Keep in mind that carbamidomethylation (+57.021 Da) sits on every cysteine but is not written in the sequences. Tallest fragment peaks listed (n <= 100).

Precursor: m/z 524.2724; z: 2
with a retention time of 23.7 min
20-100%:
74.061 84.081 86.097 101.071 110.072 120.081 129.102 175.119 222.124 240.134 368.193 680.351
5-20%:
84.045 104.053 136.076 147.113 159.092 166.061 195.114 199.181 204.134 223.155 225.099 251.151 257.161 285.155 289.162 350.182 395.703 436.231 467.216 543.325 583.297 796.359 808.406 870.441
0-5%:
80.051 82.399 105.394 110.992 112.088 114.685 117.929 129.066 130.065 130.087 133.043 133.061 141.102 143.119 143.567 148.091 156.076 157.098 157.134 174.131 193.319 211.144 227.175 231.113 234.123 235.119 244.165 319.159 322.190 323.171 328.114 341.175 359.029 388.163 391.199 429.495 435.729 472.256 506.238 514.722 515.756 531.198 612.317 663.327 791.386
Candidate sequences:
1. (pyro)-QKQPFFNR - 99%
Mods: cyclisation to pyroglutamate on the N-terminus; Mass error: +0.5 ppm; Intensity explained: 43%; Bonds covered: 6 of 7; Taxon: Homo sapiens; Precursor neutral mass: 1046.530 Da
Peak assignments:
* 175.119 = y1
* 289.162 = y2
* 436.231 = y3
* 583.297 = y4
* 680.351 = y5
* 808.406 = y6
* 240.134 = b2
* 368.193 = b3
* 612.317 = b5
* 663.327 = y5-NH3
* 791.386 = y6-NH3
* 222.124 = b2-H2O
* 350.182 = b3-H2O
* 84.045 = a1
* 515.756 = p-NH3++
* 506.238 = PFFN internal
* 84.081 = immonium K-NH3
* 101.071 = immonium Q
* 112.088 = immonium R-NH3
* 120.081 = immonium F

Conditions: The biological material was derived from Homo sapiens. Recorded for this sample: run type: fraction series; strain: MHCC97H; material: cells; health: hepatocellular carcinoma; method: Q Exactive, data-dependent LC-MS/MS; fraction: fraction 10. Fragmentation: HCD.